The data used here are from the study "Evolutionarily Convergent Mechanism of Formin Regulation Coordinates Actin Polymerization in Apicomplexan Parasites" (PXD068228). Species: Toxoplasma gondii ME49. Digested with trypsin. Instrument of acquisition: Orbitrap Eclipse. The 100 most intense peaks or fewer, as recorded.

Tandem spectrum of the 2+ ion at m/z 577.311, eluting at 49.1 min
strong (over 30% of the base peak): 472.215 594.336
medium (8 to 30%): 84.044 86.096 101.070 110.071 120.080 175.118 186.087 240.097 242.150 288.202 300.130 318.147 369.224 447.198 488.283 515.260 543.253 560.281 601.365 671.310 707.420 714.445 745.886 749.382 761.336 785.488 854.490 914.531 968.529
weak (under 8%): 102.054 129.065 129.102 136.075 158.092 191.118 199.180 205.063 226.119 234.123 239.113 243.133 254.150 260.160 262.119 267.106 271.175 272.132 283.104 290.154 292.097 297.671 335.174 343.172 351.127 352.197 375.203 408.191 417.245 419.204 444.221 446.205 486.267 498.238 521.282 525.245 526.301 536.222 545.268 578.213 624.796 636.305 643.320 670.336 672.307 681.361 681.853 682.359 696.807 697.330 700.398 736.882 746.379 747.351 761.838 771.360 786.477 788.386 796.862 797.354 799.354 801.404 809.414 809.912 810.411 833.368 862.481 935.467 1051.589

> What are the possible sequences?
* NANFLPGAPPR	0.99

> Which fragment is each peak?
175.118 (y1); 369.224 (y3); 594.336 (y6); 297.671 (y6++); 707.420 (y7); 854.490 (y8); 968.529 (y9); 186.087 (b2); 300.130 (b3); 447.198 (b4); 560.281 (b5); 352.197 (y3-NH3); 283.104 (b3-NH3); 543.253 (b5-NH3); 697.330 (b7-NH3); 158.092 (a2); 272.132 (a3); 419.204 (a4); 226.119 (internal PGA); 375.203 (internal NFL); 86.096 (L/I immonium); 120.080 (F immonium)

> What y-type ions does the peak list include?
y1, y3, y6, y7, y8 and y9.

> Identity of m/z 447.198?
That's b4 at m/z 447.198, in other words the first 4 residues (NANF), charge 1+.

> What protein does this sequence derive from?
Uncharacterized protein (TGME49_284620, S8FB83), residues 1450 to 1460.